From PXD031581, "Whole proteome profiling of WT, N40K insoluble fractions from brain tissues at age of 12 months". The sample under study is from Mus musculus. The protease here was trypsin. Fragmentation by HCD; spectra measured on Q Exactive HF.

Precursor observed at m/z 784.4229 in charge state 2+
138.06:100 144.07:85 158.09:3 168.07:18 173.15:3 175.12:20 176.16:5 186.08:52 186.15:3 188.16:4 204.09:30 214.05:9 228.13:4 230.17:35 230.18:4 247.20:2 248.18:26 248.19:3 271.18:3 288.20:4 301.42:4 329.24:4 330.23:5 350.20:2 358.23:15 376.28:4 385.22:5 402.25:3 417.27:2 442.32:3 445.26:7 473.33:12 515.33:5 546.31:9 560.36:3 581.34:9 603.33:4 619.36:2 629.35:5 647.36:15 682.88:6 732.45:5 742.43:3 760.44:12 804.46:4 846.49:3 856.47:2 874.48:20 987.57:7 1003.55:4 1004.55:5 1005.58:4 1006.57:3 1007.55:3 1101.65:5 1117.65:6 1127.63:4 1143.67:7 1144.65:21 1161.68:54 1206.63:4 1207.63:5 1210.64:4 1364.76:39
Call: (+229.16)-QSTTLNLR and O-linked sugar of composition HexNAc2 (+406.159 Da), position not fixed by the fragments (90%)
Neutral mass: 1566.831 Da
Matched peaks:
138.06	HexNAc fragment
144.07	HexNAc fragment
158.09	y1-NH3
168.07	HexNAc-2H2O
175.12	y1
186.08	HexNAc-H2O
204.09	HexNAc
228.13	LN internal
230.17	intact tag
271.18	y2-NH3
288.20	y2
330.23	a1
358.23	b1
385.22	y3-NH3
402.25	y3
417.27	a2
445.26	b2
515.33	y4
546.31	b3
581.34	Y0++
619.36	a4
629.35	b4-H2O
647.36	b4
682.88	Y1++
732.45	a5
742.43	b5-H2O
760.44	b5
804.46	y7
846.49	a6
856.47	b6-H2O
874.48	b6
987.57	b7
1161.68	Y0
1364.76	Y1